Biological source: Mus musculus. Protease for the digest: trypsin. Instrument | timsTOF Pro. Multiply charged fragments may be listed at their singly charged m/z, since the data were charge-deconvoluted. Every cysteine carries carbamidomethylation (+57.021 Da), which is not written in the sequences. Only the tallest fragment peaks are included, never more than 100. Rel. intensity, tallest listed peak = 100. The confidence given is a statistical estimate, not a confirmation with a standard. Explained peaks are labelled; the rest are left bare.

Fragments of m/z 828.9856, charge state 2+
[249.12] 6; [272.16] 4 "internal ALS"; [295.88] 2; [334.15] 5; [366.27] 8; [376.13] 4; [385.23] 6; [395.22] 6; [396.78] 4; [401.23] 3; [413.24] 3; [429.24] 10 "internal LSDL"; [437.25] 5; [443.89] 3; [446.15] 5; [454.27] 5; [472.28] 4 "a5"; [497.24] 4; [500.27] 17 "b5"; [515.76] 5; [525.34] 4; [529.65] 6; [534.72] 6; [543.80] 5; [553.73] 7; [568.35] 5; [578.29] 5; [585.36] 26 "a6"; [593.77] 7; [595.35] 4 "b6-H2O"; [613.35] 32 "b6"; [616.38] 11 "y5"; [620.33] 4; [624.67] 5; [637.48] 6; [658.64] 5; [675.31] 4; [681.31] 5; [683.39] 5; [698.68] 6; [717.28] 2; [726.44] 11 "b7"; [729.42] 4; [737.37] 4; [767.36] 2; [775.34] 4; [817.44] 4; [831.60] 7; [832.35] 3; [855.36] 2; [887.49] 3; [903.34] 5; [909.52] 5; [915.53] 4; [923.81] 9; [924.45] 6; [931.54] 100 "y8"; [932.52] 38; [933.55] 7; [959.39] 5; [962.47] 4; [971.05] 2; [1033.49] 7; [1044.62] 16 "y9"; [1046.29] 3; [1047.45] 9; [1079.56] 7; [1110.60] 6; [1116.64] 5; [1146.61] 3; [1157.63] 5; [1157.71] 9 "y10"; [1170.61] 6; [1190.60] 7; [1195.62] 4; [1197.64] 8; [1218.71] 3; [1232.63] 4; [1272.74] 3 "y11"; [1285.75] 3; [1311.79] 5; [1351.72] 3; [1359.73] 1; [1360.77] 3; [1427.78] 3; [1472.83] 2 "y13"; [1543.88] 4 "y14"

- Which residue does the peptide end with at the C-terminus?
  Arginine, i.e. R.

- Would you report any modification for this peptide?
  No modifications to list.

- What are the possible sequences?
  1) IALSDLIPAFQSLLR [almost certain, 99%]